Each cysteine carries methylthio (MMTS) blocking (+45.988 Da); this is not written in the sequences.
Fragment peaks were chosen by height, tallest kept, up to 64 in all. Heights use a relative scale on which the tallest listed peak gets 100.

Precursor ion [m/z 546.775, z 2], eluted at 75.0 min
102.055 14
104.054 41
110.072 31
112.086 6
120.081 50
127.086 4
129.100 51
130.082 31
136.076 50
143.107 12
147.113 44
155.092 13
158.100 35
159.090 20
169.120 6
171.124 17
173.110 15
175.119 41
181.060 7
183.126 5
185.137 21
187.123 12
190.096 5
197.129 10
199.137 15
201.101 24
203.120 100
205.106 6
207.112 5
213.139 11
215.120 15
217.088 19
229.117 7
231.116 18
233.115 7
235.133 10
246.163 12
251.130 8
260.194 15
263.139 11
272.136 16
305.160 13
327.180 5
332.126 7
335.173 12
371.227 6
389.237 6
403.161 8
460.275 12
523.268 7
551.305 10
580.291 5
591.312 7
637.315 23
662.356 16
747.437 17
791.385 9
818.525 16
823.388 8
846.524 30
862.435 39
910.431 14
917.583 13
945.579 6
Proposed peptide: MVAEAMAELK
P(correct): 0.99
Other possibilities: none in contention
Mods: none | Theoretical neutral mass: 1091.5355 Da | Bond coverage: 8 of 9 | Protein's organism: Gallus gallus | Precursor neutral mass: 1091.535 Da | Order taken from the database: M1-V2
Peak annotations:
- a2, 203.120
- y1, 147.113
- imm M, 104.054
- y8, 862.435
- b2, 231.116
- y6, 662.356
- y2, 260.194
- imm E, 102.055
- y4, 460.275
- y7, 791.385
- int AEAM, 403.161
- y5, 591.312
- int EAM, 332.126
- y3, 389.237
- y3-H2O, 371.227

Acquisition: Material from Gallus gallus was analysed. Protease: trypsin. Acquisition was done on Q Exactive.